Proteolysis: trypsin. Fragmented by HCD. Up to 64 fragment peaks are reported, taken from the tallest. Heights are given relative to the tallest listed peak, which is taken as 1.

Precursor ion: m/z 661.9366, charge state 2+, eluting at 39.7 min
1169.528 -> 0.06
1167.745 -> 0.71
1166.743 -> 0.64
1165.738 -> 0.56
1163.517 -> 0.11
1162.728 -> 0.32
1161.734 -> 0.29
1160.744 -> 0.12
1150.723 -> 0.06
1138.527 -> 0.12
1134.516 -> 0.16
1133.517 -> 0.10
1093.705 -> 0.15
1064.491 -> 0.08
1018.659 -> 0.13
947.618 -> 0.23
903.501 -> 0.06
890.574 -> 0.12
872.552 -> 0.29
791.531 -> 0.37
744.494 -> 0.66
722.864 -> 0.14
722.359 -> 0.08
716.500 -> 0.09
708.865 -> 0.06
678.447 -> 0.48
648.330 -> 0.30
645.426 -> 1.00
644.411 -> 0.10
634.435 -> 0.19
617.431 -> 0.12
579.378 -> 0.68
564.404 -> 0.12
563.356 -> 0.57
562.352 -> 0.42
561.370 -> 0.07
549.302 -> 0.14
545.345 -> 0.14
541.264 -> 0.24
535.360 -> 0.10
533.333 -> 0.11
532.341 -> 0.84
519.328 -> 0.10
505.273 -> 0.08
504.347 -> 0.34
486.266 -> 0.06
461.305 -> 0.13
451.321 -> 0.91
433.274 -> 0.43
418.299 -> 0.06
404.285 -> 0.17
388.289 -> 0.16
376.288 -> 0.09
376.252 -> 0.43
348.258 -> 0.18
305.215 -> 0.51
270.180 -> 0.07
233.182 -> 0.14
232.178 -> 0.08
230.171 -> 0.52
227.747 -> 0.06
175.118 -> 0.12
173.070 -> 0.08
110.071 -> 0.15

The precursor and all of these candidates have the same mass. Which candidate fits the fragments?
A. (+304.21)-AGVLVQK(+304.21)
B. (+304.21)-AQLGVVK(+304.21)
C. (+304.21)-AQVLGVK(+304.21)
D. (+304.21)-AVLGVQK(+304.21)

Answer A: (+304.21)-AGVLVQK(+304.21). Matched b and y ion counts: 11 for A, 4 for B, 4 for C and 8 for D.

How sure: high
Marked peaks:
ion	m/z
y1	451.321
y2	579.378
y3	678.447
y4	791.531
y6	947.618
b1	376.252
b2	433.274
b3	532.341
b4	645.426
b5	744.494
b6	872.552
y2-H2O	561.370
y2-NH3	562.352
a1	348.258
a3	504.347
a4	617.431
a5	716.500
int GVL	270.180
whole tag	305.215